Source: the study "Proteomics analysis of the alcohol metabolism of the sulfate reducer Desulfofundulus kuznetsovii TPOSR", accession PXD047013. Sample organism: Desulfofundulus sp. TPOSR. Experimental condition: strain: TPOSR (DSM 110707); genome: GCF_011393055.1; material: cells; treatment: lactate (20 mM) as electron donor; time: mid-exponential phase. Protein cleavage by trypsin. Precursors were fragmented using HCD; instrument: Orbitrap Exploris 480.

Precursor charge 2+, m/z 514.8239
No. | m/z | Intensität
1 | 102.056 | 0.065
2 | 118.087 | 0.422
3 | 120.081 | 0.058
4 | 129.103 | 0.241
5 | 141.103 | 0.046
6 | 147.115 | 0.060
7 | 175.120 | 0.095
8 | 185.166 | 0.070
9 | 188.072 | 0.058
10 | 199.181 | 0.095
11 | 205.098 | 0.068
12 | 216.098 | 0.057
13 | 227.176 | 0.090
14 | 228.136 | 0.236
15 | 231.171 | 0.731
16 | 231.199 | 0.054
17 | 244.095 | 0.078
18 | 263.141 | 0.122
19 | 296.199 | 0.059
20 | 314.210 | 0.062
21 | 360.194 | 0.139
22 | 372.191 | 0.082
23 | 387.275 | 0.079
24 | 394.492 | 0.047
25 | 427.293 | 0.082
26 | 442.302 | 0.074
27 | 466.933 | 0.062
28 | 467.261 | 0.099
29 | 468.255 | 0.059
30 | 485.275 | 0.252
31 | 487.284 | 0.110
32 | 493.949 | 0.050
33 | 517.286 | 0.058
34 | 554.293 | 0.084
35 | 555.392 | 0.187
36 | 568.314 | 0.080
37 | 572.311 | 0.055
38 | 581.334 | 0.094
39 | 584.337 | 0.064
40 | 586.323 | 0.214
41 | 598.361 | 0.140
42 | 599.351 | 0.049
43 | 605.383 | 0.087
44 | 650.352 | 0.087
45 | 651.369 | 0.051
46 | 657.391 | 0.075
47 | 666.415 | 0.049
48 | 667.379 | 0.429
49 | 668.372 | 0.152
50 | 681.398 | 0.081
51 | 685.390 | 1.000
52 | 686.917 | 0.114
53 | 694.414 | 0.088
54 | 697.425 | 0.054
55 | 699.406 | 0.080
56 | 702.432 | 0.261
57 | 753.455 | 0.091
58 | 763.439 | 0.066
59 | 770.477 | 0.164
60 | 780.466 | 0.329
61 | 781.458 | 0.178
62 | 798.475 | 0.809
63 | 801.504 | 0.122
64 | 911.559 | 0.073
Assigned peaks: 102.056: E immonium; 118.087: y_1+; 199.181: internal IL-CO; 216.098: a_2+; 227.176: internal IL; 231.171: y_2+; 244.095: b_2+; 296.199: internal ITV-H2O; 314.210: internal ITV; 372.191: b_3+; 427.293: internal ITVI; 442.302: internal KITV; 467.261: b_4-H2O+; 485.275: b_4+; 568.314: b_5-H2O+; 586.323: b_5+; 657.391: a_6+; 667.379: b_6-H2O+; 685.390: b_6+; 770.477: a_7+; 780.466: b_7-H2O+; 798.475: b_7+; 911.559: b_8+
Call: NEKITVILV
Certainty: confident
Modifications: none | Formula: C47H85N11O14 | Calculated mass: 1027.6277 Da | Intensity explained: 58% | Protein match: 2-oxoglutarate ferredoxin oxidoreductase subunit beta (SAMN02745219_02101, A0A1M6HU90) | Observed mass: 1027.633 Da | Specificity: one end was not made by the enzyme | Order taken from the database: N1-E2